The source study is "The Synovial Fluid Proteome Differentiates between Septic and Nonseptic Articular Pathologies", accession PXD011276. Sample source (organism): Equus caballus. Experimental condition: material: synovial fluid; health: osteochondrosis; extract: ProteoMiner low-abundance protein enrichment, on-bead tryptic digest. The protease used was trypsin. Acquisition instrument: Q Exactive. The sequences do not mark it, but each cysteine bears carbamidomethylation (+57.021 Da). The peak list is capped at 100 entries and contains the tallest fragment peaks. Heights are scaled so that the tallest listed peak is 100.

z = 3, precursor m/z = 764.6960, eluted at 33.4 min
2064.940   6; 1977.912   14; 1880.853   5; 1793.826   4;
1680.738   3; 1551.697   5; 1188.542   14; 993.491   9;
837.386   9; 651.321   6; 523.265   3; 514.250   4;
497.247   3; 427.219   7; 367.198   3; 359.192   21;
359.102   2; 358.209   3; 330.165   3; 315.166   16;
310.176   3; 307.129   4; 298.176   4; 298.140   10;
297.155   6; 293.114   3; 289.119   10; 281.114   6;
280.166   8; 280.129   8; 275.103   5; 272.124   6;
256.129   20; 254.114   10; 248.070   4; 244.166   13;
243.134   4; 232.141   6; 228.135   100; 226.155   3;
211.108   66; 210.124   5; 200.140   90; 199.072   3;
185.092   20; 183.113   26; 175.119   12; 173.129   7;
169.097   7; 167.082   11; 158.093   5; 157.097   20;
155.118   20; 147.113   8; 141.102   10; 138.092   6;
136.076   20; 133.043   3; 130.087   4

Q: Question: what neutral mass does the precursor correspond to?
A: 2291.066 Da, obtained as 3 × (m/z − 1.00728).

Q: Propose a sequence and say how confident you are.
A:
1. NLSPSLESCVPDRGQ[+0.9840]QYQGR (strong)

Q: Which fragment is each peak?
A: b2 at 228.135 | a2 at 200.140 | b2-NH3 at 211.108 | int. SP at 185.092 | int. SP-CO at 157.097 | Imm-Y at 136.076 | b3 at 315.166 | y10-NH3 at 1188.542 | y17 at 1977.912 | y1 at 175.119 | int. SP-H2O at 167.082 | b3-NH3 at 298.140 | int. SPS-H2O at 254.114 | y8 at 993.491 | y7 at 837.386 | int. LSP-H2O at 280.166 | int. PSLE at 427.219 | y18 at 2064.940 | y5 at 651.321 | y2 at 232.141 | b3-H2O at 297.155 | int. SPS at 272.124 | y1-NH3 at 158.093 | b2-H2O at 210.124 | y13 at 1551.697 | y16 at 1880.853 | int. PSLES at 514.250 | int. SC at 248.070 | int. LE at 243.134 | y15 at 1793.826 | int. LSP at 298.176 | y14 at 1680.738 | y8²⁺ at 497.247 | Imm-C(cam) at 133.043 | y4 at 523.265 | int. SLE at 330.165